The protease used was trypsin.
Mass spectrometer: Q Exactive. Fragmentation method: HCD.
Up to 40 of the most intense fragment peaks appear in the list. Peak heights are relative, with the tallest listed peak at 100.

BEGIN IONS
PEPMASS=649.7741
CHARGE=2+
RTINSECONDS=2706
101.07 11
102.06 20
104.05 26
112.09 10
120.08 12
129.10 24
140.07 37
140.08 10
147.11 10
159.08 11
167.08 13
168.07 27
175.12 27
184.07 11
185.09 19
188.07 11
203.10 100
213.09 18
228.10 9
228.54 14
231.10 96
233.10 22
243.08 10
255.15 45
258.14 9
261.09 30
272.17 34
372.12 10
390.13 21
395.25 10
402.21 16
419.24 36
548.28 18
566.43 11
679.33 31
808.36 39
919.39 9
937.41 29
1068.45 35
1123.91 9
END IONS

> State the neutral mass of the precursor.
1297.534 Da, calculated as (m/z − 1.00728) × 2.

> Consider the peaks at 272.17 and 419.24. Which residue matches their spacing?
Spacing 147.07 -> phenylalanine (F), residue mass 147.07.

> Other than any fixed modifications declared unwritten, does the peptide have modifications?
No, there is none to report.

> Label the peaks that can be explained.
203.10 is a2; 231.10 is b2; 255.15 is y2-17; 808.36 is y6; 419.24 is y3; 1068.45 is y8; 272.17 is y2; 679.33 is y5; 261.09 is EM internal; 937.41 is y7; 175.12 is y1; 104.05 is imm. M; 233.10 is EM-28 internal; 390.13 is EME internal; 102.06 is imm. E; 213.09 is b2-18; 548.28 is y4; 402.21 is y3-17; 120.08 is imm. F; 243.08 is EM-18 internal; 112.09 is imm. R-17; 372.12 is EME-18 internal

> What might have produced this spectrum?
TEMEEMEFPR (prob. 99%)